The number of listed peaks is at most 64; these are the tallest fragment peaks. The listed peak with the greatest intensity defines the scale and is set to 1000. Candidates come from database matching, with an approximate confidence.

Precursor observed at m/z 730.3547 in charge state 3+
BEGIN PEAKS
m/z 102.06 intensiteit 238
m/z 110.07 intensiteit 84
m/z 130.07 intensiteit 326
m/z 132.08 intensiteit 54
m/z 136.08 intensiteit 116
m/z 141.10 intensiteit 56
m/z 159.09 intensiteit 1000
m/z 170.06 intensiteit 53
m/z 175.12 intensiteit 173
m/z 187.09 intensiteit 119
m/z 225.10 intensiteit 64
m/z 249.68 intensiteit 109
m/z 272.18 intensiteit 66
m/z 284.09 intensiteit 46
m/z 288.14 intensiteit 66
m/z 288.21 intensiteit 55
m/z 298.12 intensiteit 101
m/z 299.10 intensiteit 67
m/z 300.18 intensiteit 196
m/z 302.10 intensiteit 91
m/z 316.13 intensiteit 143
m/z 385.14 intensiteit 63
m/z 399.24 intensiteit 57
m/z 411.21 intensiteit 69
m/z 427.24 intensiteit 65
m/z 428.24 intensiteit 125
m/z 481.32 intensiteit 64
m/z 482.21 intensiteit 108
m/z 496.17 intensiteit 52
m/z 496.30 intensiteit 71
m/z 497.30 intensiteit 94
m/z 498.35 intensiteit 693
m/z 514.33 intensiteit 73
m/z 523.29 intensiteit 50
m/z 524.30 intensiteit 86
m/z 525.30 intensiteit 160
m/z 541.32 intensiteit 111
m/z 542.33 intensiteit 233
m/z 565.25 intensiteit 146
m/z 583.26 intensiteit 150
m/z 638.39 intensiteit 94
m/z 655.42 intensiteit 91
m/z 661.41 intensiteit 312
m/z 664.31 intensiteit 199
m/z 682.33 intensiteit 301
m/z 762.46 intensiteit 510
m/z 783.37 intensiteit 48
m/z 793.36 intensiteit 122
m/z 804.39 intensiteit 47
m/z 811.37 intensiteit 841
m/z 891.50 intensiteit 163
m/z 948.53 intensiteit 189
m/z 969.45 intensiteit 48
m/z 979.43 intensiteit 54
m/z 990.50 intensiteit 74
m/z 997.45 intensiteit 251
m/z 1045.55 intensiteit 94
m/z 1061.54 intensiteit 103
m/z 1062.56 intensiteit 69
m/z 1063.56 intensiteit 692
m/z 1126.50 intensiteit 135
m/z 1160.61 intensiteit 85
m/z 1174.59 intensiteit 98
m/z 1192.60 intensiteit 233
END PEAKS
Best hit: HSQETVEWEN(+0.98)GETYPLIR, 99%
PTMs: deamidation on N10
Chemical formula: C96H141N25O34
Theoretical neutral mass: 2188.0073 Da
Mass error: +16.0 ppm
Cleavages seen: 14 of 17
Protein match: Large ribosomal subunit protein bL31B (rpmE2, A0A2R7ZVL2)
Order not shown by the fragments: H1-S2, Q3-E4, P15-L16
Labelled peaks:
BEGIN PEAKS
m/z 102.06 intensiteit 238 = Imm-E
m/z 110.07 intensiteit 84 = Imm-H
m/z 130.07 intensiteit 326 = ?
m/z 132.08 intensiteit 54 = ?
m/z 136.08 intensiteit 116 = Imm-Y
m/z 141.10 intensiteit 56 = ?
m/z 159.09 intensiteit 1000 = Imm-W
m/z 170.06 intensiteit 53 = ?
m/z 175.12 intensiteit 173 = y1
m/z 187.09 intensiteit 119 = ?
m/z 225.10 intensiteit 64 = b2
m/z 249.68 intensiteit 109 = y4²⁺
m/z 272.18 intensiteit 66 = ?
m/z 284.09 intensiteit 46 = EN(+0.98)G-H2O internal
m/z 288.14 intensiteit 66 = EW-CO internal
m/z 288.21 intensiteit 55 = y2
m/z 298.12 intensiteit 101 = EW-H2O internal
m/z 299.10 intensiteit 67 = ?
m/z 300.18 intensiteit 196 = ?
m/z 302.10 intensiteit 91 = EN(+0.98)G internal
m/z 316.13 intensiteit 143 = EW internal
m/z 385.14 intensiteit 63 = ?
m/z 399.24 intensiteit 57 = ?
m/z 411.21 intensiteit 69 = ?
m/z 427.24 intensiteit 65 = ?
m/z 428.24 intensiteit 125 = ?
m/z 481.32 intensiteit 64 = y4-NH3
m/z 482.21 intensiteit 108 = b4
m/z 496.17 intensiteit 52 = ?
m/z 496.30 intensiteit 71 = ?
m/z 497.30 intensiteit 94 = ?
m/z 498.35 intensiteit 693 = y4
m/z 514.33 intensiteit 73 = ?
m/z 523.29 intensiteit 50 = ?
m/z 524.30 intensiteit 86 = ?
m/z 525.30 intensiteit 160 = ?
m/z 541.32 intensiteit 111 = ?
m/z 542.33 intensiteit 233 = ?
m/z 565.25 intensiteit 146 = b5-H2O
m/z 583.26 intensiteit 150 = b5
m/z 638.39 intensiteit 94 = ?
m/z 655.42 intensiteit 91 = ?
m/z 661.41 intensiteit 312 = y5
m/z 664.31 intensiteit 199 = b6-H2O
m/z 682.33 intensiteit 301 = b6
m/z 762.46 intensiteit 510 = y6
m/z 783.37 intensiteit 48 = a7
m/z 793.36 intensiteit 122 = b7-H2O
m/z 804.39 intensiteit 47 = ?
m/z 811.37 intensiteit 841 = b7
m/z 891.50 intensiteit 163 = y7
m/z 948.53 intensiteit 189 = y8
m/z 969.45 intensiteit 48 = a8
m/z 979.43 intensiteit 54 = b8-H2O
m/z 990.50 intensiteit 74 = ?
m/z 997.45 intensiteit 251 = b8
m/z 1045.55 intensiteit 94 = y9-H2O
m/z 1061.54 intensiteit 103 = ?
m/z 1062.56 intensiteit 69 = ?
m/z 1063.56 intensiteit 692 = y9
m/z 1126.50 intensiteit 135 = b9
m/z 1160.61 intensiteit 85 = ?
m/z 1174.59 intensiteit 98 = y10-H2O
m/z 1192.60 intensiteit 233 = y10
END PEAKS

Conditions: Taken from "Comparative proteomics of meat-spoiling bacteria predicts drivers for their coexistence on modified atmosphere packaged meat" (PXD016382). Sample conditions: material: bacterial cells; medium: meat simulation medium; time: exponential growth phase. Protease: trypsin. Acquired on Q Exactive HF-X with HCD.